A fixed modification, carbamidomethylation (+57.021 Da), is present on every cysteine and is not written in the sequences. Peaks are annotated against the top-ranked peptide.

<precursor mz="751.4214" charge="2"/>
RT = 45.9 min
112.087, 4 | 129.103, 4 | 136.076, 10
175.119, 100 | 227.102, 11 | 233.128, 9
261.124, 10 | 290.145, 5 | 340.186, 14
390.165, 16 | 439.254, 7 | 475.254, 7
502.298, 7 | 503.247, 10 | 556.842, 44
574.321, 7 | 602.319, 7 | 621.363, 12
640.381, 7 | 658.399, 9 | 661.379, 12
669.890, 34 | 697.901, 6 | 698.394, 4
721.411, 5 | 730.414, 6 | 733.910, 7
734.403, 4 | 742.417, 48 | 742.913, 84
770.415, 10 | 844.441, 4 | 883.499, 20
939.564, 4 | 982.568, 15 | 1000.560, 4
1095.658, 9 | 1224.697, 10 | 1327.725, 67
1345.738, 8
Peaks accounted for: imm. R-NH3 = 112.087, imm. Y = 136.076, y1 = 175.119, int. PE = 227.102, a2 = 233.128, b2 = 261.124, y2 = 290.145, int. PEL = 340.186, b3 = 390.165, int. PELV = 439.254, a4 = 475.254, y4 = 502.298, b4 = 503.247, y9++ = 556.842, a5 = 574.321, b5 = 602.319, y10++ = 621.363, y5 = 658.399, y11-NH3++ = 661.379, y11++ = 669.890, p-H2O++ = 742.417, p-NH3++ = 742.913, y6-NH3 = 770.415, b7 = 844.441, y7-NH3 = 883.499, y8-NH3 = 982.568, y9-NH3 = 1095.658, y10-NH3 = 1224.697, b11 = 1327.725
Possible sequences:
1. YPELVLERVLDR [high, 99%]
Formula: C68H112N18O20
Theoretical neutral mass: 1500.8300 Da
Precursor mass error: -1.2 ppm
Residues the ladder does not order: L6-E7, V9-L10

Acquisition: Spectra were acquired by HCD fragmentation. These are synthetic peptides, not a digest.